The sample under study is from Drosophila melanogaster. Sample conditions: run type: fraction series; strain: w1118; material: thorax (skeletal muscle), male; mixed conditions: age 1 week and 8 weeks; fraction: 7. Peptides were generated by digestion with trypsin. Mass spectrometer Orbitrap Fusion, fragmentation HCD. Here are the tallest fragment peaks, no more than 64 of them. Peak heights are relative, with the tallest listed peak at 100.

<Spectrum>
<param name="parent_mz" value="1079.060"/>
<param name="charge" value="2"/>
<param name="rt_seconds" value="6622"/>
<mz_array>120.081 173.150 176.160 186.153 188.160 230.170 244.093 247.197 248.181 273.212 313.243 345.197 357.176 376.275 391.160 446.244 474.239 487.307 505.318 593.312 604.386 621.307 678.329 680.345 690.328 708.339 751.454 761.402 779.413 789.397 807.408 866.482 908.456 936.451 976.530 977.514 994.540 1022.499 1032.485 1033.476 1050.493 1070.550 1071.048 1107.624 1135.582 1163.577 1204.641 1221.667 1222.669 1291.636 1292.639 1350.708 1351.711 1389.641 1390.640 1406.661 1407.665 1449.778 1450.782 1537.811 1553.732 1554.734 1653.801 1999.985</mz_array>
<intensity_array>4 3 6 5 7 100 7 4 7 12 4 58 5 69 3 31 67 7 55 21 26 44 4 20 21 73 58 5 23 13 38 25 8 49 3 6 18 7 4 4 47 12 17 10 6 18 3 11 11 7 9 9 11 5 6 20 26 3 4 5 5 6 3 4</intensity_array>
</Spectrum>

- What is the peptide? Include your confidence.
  {"(tmt)-DEFSVENLQDFVEK(tmt)": 0.99}

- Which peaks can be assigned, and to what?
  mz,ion
376.275,y1
505.318,y2
604.386,y3
751.454,y4
866.482,y5
994.540,y6
1107.624,y7
1221.667,y8
1350.708,y9
1449.778,y10
345.197,b1
474.239,b2
621.307,b3
708.339,b4
807.408,b5
936.451,b6
1050.493,b7
1163.577,b8
1291.636,b9
1406.661,b10
1553.732,b11
487.307,y2-H2O
976.530,y6-H2O
977.514,y6-NH3
1204.641,y8-NH3
690.328,b4-H2O
789.397,b5-H2O
1032.485,b7-H2O
1033.476,b7-NH3
1389.641,b10-NH3
446.244,a2
593.312,a3
680.345,a4
779.413,a5
908.456,a6
1022.499,a7
1135.582,a8
1070.550,precursor-NH3^2+
244.093,EN internal
357.176,ENL internal
391.160,QDF internal
120.081,F immonium
230.170,cleaved tag
1071.048,precursor-NH3^2+ isotope
1222.669,y8 isotope
1292.639,b9 isotope
1351.711,y9 isotope
1390.640,b10-NH3 isotope
1407.665,b10 isotope
1450.782,y10 isotope
1554.734,b11 isotope

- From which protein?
  Protein disulfide-isomerase (Q9TWZ1), residues 330 to 343 (not unique: other genes encoding it, 1).

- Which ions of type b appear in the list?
  b1, b2, b3, b4, b5, b6, b7, b8, b9, b10 and b11.